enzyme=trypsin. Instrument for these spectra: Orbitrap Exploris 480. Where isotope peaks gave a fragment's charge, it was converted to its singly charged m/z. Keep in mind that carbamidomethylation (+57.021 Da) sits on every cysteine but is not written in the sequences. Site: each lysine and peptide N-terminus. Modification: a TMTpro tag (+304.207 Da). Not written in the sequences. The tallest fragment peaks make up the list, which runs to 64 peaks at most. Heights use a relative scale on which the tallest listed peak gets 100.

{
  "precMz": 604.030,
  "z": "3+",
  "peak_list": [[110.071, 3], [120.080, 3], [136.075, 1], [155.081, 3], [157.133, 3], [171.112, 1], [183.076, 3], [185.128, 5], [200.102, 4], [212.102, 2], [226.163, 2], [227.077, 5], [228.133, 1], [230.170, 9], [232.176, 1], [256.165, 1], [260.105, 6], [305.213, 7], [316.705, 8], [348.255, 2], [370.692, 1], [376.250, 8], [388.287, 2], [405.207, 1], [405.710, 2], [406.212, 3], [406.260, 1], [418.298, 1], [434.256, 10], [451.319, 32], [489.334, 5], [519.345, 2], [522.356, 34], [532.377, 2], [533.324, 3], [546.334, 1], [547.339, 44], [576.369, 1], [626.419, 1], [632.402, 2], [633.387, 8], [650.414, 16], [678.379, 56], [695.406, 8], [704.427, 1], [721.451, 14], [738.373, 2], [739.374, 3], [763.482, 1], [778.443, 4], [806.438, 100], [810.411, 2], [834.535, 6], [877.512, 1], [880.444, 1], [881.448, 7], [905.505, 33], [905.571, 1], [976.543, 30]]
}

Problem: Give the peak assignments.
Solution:
mz,ion
451.319,y1+ +K
226.163,y1++
522.356,y2+ +A
650.414,y3+ +Q
721.451,y4+ +A
834.535,y5+ +L
905.571,y6+ +A
434.256,b1+ +E
547.339,b2+ +I
678.379,b3+ +M
806.438,b4+ +Q
905.505,b5+ +V
976.543,b6+ +A
632.402,y3-H2O+
633.387,y3-NH3+
704.427,y4-NH3+
406.260,a1+
519.345,a2+
778.443,a4+
877.512,a5+
157.133,internal AL-CO
171.112,internal VA
185.128,internal AL
200.102,internal AQ
228.133,internal QV
256.165,internal ALA
260.105,internal MQ
305.213,whole tag

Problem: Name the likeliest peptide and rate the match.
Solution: EIMQVALAQAK - very strong

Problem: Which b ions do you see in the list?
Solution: b1, b2, b3, b4, b5 and b6.

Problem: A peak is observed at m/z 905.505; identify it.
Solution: m/z: 905.505 | Ion: b5+ | Description: the first 5 residues (EIMQV), charge 1+